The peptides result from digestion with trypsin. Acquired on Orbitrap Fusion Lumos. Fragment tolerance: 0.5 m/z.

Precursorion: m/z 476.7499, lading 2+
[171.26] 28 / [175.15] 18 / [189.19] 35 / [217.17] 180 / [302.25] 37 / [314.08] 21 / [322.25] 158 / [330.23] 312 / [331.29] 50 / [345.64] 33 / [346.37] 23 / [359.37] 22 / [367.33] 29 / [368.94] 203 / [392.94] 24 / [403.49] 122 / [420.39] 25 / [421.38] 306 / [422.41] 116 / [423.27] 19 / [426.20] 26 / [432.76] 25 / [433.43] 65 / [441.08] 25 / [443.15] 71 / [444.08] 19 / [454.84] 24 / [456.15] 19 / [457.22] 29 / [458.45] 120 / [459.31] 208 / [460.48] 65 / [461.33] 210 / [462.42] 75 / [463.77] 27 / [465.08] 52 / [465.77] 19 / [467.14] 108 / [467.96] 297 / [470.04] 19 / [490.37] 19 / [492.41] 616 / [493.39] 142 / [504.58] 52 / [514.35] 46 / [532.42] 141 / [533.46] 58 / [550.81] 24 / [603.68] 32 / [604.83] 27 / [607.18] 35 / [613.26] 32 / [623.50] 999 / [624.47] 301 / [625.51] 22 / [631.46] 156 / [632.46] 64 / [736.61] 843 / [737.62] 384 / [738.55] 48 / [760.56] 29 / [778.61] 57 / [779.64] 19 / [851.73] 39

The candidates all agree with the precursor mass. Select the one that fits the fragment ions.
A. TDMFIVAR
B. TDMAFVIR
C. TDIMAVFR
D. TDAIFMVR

Best fit: C
Count the b and y ions that match: 9 for A, 7 for B, 15 for C and 7 for D.

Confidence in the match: 99%
Fragment annotation: 175.15 y1, 322.25 y2, 421.38 y3, 492.41 y4, 623.50 y5, 736.61 y6, 368.94 y6++, 217.17 b2, 330.23 b3, 461.33 b4, 532.42 b5, 631.46 b6, 778.61 b7, 514.35 b5-H2O, 760.56 b7-H2O, 189.19 a2, 302.25 a3, 467.96 parent-H2O++, 422.41 y3 isotope, 462.42 b4 isotope, 493.39 y4 isotope, 533.46 b5 isotope, 624.47 y5 isotope, 632.46 b6 isotope, 737.62 y6 isotope, 779.64 b7 isotope